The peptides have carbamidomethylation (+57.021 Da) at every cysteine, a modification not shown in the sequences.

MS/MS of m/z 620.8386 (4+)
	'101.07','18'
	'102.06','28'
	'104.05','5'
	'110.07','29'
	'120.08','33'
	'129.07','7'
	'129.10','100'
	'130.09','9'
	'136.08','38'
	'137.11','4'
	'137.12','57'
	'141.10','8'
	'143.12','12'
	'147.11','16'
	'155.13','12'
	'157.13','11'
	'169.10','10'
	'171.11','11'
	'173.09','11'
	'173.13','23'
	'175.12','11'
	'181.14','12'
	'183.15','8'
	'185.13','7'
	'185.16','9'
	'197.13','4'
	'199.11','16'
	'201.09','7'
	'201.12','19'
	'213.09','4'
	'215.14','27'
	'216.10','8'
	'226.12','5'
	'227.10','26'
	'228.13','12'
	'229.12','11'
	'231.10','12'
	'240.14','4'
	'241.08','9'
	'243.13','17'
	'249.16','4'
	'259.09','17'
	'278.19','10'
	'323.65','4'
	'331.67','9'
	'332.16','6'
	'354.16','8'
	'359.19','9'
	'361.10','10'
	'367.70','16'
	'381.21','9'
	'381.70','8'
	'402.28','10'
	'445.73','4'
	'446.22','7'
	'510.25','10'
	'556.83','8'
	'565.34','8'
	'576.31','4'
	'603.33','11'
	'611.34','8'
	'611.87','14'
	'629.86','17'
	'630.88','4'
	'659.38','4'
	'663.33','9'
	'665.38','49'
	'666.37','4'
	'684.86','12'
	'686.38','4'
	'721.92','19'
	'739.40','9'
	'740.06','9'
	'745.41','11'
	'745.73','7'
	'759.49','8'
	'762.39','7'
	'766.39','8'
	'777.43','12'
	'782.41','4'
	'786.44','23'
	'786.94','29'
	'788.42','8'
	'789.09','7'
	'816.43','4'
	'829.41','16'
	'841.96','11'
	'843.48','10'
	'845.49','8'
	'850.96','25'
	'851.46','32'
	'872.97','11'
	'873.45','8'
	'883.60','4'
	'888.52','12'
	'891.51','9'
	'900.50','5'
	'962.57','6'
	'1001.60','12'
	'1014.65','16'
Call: QKHSQAVEELAEQLEQTKRVK picked at isotope +1
P(correct): 0.90
Competing matches: none in contention
Formula: C105H179N33O36
Theoretical neutral mass: 2478.3190 Da
Backbone bonds with an ion: 12 of 20
Source protein: Myosin-9 (MYH9, P35579)
Residues: 1192-1212
Precursor neutral mass: 2479.325 Da (M+1 peak)
Residues the ladder does not order: Q1-A6, Q16-K18, R19-V20
Fragment ions: 101.07 (a1); 102.06 (immonium E); 110.07 (immonium H); 120.08 (b2-H2O++); 129.10 (y1-H2O); 130.09 (y1-NH3); 147.11 (y1); 240.14 (b2-NH3); 331.67 (b6-H2O++); 332.16 (b6-NH3++); 381.21 (b7-H2O++); 381.70 (b7-NH3++); 402.28 (y3); 445.73 (b8-H2O++); 446.22 (b8-NH3++); 510.25 (b9-H2O++); 556.83 (y9-NH3++); 565.34 (y9++); 629.86 (y10++); 663.33 (b6-NH3); 665.38 (y11++); 721.92 (y12++); 759.49 (y6); 762.39 (b7-NH3); 777.43 (y13-H2O++); 786.44 (y13++); 786.94 (y13++ isotope); 841.96 (y14-H2O++); 850.96 (y14++); 851.46 (y14++ isotope); 888.52 (y7); 900.50 (y15++); 1001.60 (y8)

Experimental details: Sample origin: Homo sapiens. Conditions of this sample: material: cell lysate; method: SILAC, Q Exactive; silac pair: MCF-10A vs MCF-7. The peptides result from digestion with trypsin. The peptide ions were fragmented by HCD.